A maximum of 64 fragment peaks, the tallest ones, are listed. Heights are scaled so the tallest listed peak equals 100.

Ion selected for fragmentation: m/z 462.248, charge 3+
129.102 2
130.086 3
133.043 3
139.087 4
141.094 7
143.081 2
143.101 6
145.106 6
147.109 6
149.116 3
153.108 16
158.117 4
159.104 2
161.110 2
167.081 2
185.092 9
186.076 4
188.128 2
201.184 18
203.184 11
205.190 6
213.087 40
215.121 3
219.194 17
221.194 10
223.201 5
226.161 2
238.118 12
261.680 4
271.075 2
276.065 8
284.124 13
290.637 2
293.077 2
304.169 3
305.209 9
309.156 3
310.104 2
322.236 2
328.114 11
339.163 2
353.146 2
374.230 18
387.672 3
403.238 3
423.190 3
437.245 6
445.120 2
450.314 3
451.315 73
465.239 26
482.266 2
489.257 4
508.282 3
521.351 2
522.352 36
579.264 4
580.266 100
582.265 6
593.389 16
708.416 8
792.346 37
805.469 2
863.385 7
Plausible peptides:
1) [iTRAQ8plex]-C[Carbamidomethyl]DPDAAK[iTRAQ8plex] (prob. 0.99)
Chemical formula: C44[13C]14H97N15[15N]2O19S | Matched intensity: 64% | Bond coverage: 6 of 6 | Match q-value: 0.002 | Residues the ladder does not order: none
Peak identities: immonium C(cam) 133.043; int AA 143.081; int DP-CO 185.092; int DP 213.087; y1 2+ 226.161; y2 2+ 261.680; int PDA 284.124; intact tag 305.209; int DPD 328.114; y5 2+ 403.238; a1 437.245; y1 451.315; b1 465.239; y2 522.352; b2 580.266; y3 593.389; y4 708.416; b4 792.346; y5 805.469; b5 863.385

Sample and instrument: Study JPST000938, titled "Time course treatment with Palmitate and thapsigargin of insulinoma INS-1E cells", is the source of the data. Sample origin: Rattus rattus. Conditions of this sample: material: INS-1E insulinoma cells; strain: INS-1E. The sample was digested using trypsin. These are HCD spectra acquired on LTQ Orbitrap Velos.